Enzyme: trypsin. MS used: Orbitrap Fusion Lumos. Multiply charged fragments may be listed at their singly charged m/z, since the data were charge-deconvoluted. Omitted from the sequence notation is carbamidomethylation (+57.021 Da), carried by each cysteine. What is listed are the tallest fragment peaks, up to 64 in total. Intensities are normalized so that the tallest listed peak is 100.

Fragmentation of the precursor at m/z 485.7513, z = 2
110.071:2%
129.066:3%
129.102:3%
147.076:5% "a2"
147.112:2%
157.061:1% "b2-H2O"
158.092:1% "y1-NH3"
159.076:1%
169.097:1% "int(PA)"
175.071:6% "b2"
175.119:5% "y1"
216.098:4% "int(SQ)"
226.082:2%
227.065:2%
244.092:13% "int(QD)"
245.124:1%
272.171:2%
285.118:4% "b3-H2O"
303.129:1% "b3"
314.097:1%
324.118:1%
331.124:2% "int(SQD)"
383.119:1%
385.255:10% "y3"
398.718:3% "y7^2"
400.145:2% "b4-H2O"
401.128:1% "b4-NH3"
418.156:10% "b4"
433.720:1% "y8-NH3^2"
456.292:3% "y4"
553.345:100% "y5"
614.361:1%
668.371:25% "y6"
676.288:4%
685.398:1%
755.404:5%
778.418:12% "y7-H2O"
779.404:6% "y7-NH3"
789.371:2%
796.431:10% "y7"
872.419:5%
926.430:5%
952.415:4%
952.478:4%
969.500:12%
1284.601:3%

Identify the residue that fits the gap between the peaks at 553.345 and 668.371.
Between the peaks lies a gap of 115.026, matching aspartate (D), for which the residue mass is 115.027.

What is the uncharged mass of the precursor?
With 1.00728 as the proton mass, (m/z − 1.00728) × 2 = 969.488 Da.

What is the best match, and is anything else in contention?
SSQDPAPIR 99%

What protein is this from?
Propionyl-CoA carboxylase beta chain, mitochondrial (Pccb, Q99MN9), residues 283 to 291.